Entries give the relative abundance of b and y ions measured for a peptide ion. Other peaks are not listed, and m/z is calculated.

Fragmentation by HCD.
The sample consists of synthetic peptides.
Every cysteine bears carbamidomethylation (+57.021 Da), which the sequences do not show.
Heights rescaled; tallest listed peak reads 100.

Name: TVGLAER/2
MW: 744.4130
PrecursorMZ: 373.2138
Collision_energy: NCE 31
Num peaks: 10
175.119 15 y1+
201.123 4 b2+
244.645 1 y4++
258.145 19 b3+
371.229 15 b4+
375.199 19 y3+
442.266 1 b5+
488.283 32 y4+
545.304 100 y5+
644.373 1 y6+

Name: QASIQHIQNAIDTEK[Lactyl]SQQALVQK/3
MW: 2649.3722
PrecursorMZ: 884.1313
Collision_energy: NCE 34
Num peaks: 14
147.113 54 y1+
200.103 53 b2+
275.171 100 y2+
374.240 75 y3+
487.324 71 y4+
528.278 39 b5+
558.361 61 y5+
665.337 29 b6+
778.421 42 b7+
901.510 96 y8+
1091.559 40 b10+
1101.626 91 y9+
1446.743 51 y12+
1549.760 38 b14+

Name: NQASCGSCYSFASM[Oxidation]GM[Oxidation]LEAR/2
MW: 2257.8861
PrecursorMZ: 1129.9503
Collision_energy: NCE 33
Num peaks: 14
175.119 46 y1+
243.109 100 b2+
246.156 37 y2+
314.146 58 b3+
375.199 22 y3+
401.178 13 b4+
488.283 24 y4+
618.230 8 b6+
692.340 14 y6+
926.407 25 y8+
997.444 20 y9+
1144.513 19 y10+
1231.545 16 y11+
1394.608 11 y12+

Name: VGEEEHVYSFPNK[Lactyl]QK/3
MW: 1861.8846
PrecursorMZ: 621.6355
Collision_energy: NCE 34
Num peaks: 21
147.113 8 y1+
157.097 8 b2+
275.171 2 y2+
286.140 2 b3+
341.146 1 b6++
343.695 11 y5++
475.287 9 y3+
589.330 8 y4+
660.341 3 y10++
681.284 21 b6+
686.383 100 y5+
780.352 8 b7+
833.452 7 y6+
853.905 1 y13++
882.415 17 y14++
920.484 12 y7+
943.416 3 b8+
1030.448 4 b9+
1083.547 23 y8+
1182.615 8 y9+
1319.674 2 y10+

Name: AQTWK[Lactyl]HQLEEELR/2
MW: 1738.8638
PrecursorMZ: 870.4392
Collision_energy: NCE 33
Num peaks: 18
175.119 61 y1+
200.103 33 b2+
288.203 51 y2+
301.151 29 b3+
417.246 16 y3+
527.270 22 y8++
546.288 17 y4+
627.328 19 y9++
675.331 9 y5+
720.367 11 y10++
770.891 11 y11++
788.415 32 y6+
824.405 11 b6+
916.473 44 y7+
952.464 10 b7+
1053.532 100 y8+
1253.648 30 y9+
1540.775 15 y11+